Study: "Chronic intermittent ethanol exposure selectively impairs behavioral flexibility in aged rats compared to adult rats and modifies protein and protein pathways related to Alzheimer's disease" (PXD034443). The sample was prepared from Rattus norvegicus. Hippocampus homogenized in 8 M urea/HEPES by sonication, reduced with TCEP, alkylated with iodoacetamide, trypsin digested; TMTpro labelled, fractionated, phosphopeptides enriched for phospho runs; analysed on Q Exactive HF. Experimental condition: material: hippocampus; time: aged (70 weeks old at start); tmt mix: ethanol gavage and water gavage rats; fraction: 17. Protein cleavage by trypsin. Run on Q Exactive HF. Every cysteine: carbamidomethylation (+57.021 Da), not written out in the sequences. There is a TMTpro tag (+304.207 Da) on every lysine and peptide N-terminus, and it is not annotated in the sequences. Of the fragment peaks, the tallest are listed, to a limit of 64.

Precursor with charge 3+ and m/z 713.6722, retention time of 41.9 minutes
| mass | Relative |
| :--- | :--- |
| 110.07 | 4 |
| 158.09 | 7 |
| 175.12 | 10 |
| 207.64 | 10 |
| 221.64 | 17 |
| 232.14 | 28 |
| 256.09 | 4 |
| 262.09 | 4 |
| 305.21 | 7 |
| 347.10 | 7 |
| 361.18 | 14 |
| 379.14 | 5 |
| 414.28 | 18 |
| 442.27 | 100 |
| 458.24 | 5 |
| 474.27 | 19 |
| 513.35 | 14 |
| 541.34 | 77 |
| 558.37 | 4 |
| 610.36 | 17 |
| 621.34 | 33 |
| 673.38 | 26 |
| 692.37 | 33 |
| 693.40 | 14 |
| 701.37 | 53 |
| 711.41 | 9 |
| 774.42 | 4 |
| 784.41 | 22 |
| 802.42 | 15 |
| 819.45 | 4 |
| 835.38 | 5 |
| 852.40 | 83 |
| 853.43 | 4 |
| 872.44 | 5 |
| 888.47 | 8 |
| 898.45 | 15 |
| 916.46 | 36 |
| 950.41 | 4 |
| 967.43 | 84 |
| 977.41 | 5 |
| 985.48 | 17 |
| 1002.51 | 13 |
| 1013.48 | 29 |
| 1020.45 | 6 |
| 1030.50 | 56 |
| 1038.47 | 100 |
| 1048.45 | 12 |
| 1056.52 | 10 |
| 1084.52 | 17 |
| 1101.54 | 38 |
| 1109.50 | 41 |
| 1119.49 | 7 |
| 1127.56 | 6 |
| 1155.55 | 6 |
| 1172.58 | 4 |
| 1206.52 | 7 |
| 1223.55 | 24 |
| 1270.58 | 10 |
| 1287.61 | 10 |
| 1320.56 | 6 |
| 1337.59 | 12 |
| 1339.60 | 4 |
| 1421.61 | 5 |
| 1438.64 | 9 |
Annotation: y1 +R 175.12; y2 +G 232.14; y3 +E 361.18; y4 +L 474.27; y5 +F 621.34; y6 +A 692.37; y7 +C 852.40; y8 +D 967.43; y9 +A 1038.47; y10 +A 1109.50; y11 +N 1223.55; y12 +N 1337.59; y13 +T 1438.64; b1 +H 442.27; b1^2 221.64; b2 +V 541.34; b3 +C 701.37; b4 +T 802.42; b5 +N 916.46; b6 +N 1030.50; b7 +A 1101.54; b8 +A 1172.58; b9 +D 1287.61; y1-17 158.09; y7-17 835.38; y8-17 950.41; y9-18 1020.45; y11-17 1206.52; y12-17 1320.56; y13-17 1421.61; b4-18 784.41; b5-18 898.45; b6-17 1013.48; b7-17 1084.52; b8-17 1155.55; b9-17 1270.58; a1 414.28; a2 513.35; a3 673.38; a4 774.42; a5 888.47; a6 1002.51; CT internal 262.09; ADC internal 347.10; CAF internal 379.14; Imm-H 110.07; intact tag 305.21
Call: HVCTNNAADCAFLEGR
Est. probability: 0.99
Alternative assignments: none close
Mods: only the fixed ones
Calculated mass: 2137.9958 Da
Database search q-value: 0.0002
Protein's organism: Rattus norvegicus
Measured neutral mass: 2137.995 Da
Residues the ladder does not order: none